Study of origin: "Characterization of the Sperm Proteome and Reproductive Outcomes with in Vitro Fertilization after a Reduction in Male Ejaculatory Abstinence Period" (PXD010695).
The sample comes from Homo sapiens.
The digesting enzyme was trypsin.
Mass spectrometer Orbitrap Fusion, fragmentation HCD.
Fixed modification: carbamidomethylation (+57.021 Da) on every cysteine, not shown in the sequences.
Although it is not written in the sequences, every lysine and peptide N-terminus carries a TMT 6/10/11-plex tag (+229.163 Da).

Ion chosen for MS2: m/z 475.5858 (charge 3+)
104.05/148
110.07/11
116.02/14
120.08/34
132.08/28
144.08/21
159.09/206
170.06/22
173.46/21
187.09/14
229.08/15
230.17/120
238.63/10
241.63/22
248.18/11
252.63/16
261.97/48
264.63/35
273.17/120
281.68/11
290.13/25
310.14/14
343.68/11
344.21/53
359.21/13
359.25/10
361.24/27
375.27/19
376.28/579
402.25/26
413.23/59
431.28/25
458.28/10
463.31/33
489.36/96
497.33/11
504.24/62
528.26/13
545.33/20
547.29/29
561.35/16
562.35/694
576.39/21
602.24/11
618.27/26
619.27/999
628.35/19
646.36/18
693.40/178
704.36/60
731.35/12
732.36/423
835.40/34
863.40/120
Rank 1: NCDLMWK (confidence 99%)
Calculated monoisotopic mass: 1423.7358 Da
Matched intensity: 82%
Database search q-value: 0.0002
Organism: Homo sapiens
Precursor neutral mass: 1423.736 Da
Order not fixed by the main ion series: none
Fragment assignments: 104.05 is imm(M), 159.09 is imm(W), 230.17 is cleaved tag, 273.17 is y2-NH3^2+, 281.68 is y2^2+, 344.21 is b1, 359.25 is y1-NH3, 376.28 is y1, 504.24 is b2, 545.33 is y2-NH3, 562.35 is y2, 602.24 is b3-NH3, 619.27 is b3, 693.40 is y3, 704.36 is a4, 732.36 is b4, 835.40 is a5, 863.40 is b5